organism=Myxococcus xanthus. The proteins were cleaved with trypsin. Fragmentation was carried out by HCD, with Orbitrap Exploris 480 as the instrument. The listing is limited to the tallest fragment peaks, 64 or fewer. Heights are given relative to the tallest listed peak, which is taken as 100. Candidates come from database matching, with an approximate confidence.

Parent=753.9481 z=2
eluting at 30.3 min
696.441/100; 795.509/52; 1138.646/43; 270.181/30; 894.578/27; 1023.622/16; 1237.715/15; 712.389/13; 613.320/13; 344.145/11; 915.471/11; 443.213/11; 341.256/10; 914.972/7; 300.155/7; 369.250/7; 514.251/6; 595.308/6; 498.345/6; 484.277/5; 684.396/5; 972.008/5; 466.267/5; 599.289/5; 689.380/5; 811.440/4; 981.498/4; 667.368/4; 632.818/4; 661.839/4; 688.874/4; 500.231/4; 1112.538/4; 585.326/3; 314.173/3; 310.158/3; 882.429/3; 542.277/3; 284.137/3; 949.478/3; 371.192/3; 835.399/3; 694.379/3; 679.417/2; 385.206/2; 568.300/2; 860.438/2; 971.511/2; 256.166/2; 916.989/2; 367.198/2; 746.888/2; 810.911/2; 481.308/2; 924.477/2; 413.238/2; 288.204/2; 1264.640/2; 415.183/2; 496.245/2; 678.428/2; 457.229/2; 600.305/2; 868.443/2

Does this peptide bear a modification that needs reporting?
None to report.

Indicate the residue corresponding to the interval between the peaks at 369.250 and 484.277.
Spacing 115.027 -> aspartate (D), residue mass 115.027.

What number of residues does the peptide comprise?
14 residues.

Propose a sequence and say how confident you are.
{"LGVVDEVVPTPILR": "confident"}

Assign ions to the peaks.
y6 (696.441), y7 (795.509), y10 (1138.646), b3 (270.181), y8 (894.578), y9 (1023.622), y11 (1237.715), b7 (712.389), b6 (613.320), internal-VDE (344.145), internal-VVDE (443.213), a4 (341.256), b4 (369.250), b6-H2O (595.308), y4 (498.345), b5 (484.277), a7 (684.396), b5-H2O (466.267), a6 (585.326), internal-VVD (314.173), internal-GVVD (371.192), b7-H2O (694.379), y6-NH3 (679.417), internal-GVV (256.166), y2 (288.204), y6-H2O (678.428)

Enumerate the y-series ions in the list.
y2, y4, y6, y7, y8, y9, y10 and y11.

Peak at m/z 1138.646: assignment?
m/z 1138.646 is assigned as y10, that is, the last 10 residues (DEVVPTPILR), charge 1+.